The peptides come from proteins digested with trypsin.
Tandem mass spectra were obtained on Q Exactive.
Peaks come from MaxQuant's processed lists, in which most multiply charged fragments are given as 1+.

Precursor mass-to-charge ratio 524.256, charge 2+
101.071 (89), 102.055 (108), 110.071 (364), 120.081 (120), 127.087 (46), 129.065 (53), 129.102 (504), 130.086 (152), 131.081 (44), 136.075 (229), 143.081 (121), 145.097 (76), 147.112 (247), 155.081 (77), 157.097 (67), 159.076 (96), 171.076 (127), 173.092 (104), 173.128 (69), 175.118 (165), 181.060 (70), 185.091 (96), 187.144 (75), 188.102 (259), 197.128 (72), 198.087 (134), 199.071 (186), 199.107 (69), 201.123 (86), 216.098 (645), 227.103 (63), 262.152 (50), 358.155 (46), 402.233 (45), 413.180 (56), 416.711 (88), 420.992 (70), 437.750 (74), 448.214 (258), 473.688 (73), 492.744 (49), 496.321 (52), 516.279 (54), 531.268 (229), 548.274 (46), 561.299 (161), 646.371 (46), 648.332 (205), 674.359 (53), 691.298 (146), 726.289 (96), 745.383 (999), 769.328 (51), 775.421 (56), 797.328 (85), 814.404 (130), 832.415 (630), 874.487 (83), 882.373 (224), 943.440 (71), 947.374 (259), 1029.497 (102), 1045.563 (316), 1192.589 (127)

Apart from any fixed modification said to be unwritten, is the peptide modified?
No reportable modification.

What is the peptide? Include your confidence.
* NTSPSLGESR (prob. 0.99)

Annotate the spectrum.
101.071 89 ?
102.055 108 immonium E
110.071 364 ?
120.081 120 ?
127.087 46 ?
129.065 53 ?
129.102 504 ?
130.086 152 ?
131.081 44 ?
136.075 229 ?
143.081 121 ?
145.097 76 ?
147.112 247 ?
155.081 77 ?
157.097 67 int(SP-CO)
159.076 96 ?
171.076 127 ?
173.092 104 ?
173.128 69 int(SL-CO)
175.118 165 y1
181.060 70 ?
185.091 96 int(SP)
187.144 75 ?
188.102 259 a2
197.128 72 ?
198.087 134 b2-H2O
199.071 186 b2-NH3
199.107 69 ?
201.123 86 int(SL)
216.098 645 b2
227.103 63 ?
262.152 50 y2
358.155 46 ?
402.233 45 ?
413.180 56 ?
416.711 88 y8(2+)
420.992 70 ?
437.750 74 ?
448.214 258 y4
473.688 73 ?
492.744 49 ?
496.321 52 ?
516.279 54 ?
531.268 229 ?
548.274 46 ?
561.299 161 y5
646.371 46 ?
648.332 205 y6
674.359 53 ?
691.298 146 ?
726.289 96 ?
745.383 999 y7
769.328 51 ?
775.421 56 ?
797.328 85 ?
814.404 130 y8-H2O
832.415 630 y8
874.487 83 ?
882.373 224 ?
943.440 71 ?
947.374 259 ?
1029.497 102 ?
1045.563 316 ?
1192.589 127 ?

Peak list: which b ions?
b2.

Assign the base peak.
Peak m/z 745.383 -> y7: the last 7 residues (PSLGESR), charge 1+.

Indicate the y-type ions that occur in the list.
y1, y2, y4, y5, y6, y7 and y8.